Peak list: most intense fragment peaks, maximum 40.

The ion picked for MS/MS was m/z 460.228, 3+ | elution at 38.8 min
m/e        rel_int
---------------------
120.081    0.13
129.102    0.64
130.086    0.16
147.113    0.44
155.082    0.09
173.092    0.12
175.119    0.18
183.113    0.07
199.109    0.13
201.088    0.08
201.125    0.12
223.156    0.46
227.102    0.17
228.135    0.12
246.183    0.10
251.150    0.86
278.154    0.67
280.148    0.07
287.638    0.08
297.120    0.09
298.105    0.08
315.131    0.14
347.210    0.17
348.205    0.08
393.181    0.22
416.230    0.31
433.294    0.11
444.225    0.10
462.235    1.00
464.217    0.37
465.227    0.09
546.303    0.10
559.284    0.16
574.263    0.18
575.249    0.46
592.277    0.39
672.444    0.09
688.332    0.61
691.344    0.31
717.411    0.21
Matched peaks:
147.11,y1
278.15,y2
393.18,y3
464.22,y4
592.28,y5
691.34,y6
347.21,b3
462.24,b4
559.28,b5
280.15,b5++
688.33,b6
129.10,y1-H2O
130.09,y1-NH3
574.26,y5-H2O
575.25,y5-NH3
287.64,y5-H2O++
444.23,b4-H2O
199.11,int PE-CO
227.10,int PE
228.14,int VQ
315.13,int QAD
120.08,imm F
Candidate sequences:
1) KFADPEVQADMK - 0.99
Molecular formula: C60H95N15O20S | Monoisotopic mass: 1377.6599 Da | Share of listed intensity explained: 68% | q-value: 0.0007

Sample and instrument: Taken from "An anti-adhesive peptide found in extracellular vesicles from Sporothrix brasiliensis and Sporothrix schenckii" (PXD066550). Organism(s): Sporothrix sp. EVs lyophilized, bead-lysed in 8 M urea, reduced (DTT), alkylated (iodoacetamide), trypsin-digested, stage-tip desalted; nanoLC C18 90-min gradient on Orbitrap Exploris 480, DDA with HCD. The peptides result from digestion with trypsin. Which instrument and fragmentation? Orbitrap Exploris 480 and HCD.